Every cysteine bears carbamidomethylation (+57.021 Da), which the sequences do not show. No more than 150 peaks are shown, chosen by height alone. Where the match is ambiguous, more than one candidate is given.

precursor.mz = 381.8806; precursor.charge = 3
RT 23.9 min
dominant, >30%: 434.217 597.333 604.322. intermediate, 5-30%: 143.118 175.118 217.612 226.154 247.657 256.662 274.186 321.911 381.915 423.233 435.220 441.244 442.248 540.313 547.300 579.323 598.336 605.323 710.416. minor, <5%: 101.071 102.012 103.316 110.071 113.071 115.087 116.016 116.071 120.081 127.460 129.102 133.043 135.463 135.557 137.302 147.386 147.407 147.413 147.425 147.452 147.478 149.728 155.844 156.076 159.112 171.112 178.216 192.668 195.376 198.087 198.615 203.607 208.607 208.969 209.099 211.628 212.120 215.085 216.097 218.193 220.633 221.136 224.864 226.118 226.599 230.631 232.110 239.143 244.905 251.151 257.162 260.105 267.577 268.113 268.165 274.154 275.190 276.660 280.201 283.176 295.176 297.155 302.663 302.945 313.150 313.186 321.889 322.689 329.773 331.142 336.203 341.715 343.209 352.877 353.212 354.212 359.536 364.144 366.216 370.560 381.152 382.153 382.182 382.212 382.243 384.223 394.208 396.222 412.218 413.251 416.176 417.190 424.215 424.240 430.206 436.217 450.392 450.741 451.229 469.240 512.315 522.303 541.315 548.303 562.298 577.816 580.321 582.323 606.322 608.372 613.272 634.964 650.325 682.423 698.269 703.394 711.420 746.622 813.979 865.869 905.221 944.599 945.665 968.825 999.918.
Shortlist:
- KPQSVGICVR (0.99)
Modified residues: only the fixed ones
Precursor mass error: -2.7 ppm
Explained intensity: 77%
Residues whose order the peaks leave open: K1-P2
Fragment assignments: 101.071 = immonium Q | 133.043 = immonium C(cam) | 143.118 = int. GI-CO | 171.112 = int. GI | 175.118 = y1 | 198.087 = int. QS-H2O | 209.099 = y3-NH3^2 | 212.120 = b4-H2O^2 | 216.097 = int. QS | 217.612 = y3^2 | 226.118 = int. PQ | 226.154 = b2 | 232.110 = int. CV-CO | 260.105 = int. CV | 274.154 = y4^2 | 274.186 = y2 | 275.190 = y2+i | 302.663 = y5^2 | 313.150 = int. PQS | 331.142 = int. GIC | 336.203 = b3-H2O | 354.212 = b3 | 412.218 = int. PQSV | 413.251 = a4 | 417.190 = y3-NH3 | 423.233 = b4-H2O | 424.215 = b4-NH3 | 424.240 = b4-H2O+i | 434.217 = y3 | 435.220 = y3+i | 441.244 = b4 | 442.248 = b4+i | 450.741 = y8-H2O^2 | 451.229 = y8-NH3^2 | 469.240 = int. PQSVG | 512.315 = a5 | 522.303 = b5-H2O | 540.313 = b5 | 541.315 = b5+i | 547.300 = y4 | 548.303 = y4+i | 579.323 = b6-H2O | 580.321 = b6-H2O+i | 582.323 = int. PQSVGI | 597.333 = b6 | 598.336 = b6+i | 604.322 = y5 | 605.323 = y5+i | 606.322 = y5+2i | 682.423 = a7 | 703.394 = y6 | 710.416 = b7 | 711.420 = b7+i

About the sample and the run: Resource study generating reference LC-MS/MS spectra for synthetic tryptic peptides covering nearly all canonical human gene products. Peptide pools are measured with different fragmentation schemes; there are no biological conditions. Experimental condition: run type: standard. Fragmentation technique: HCD. Source: synthetic peptides.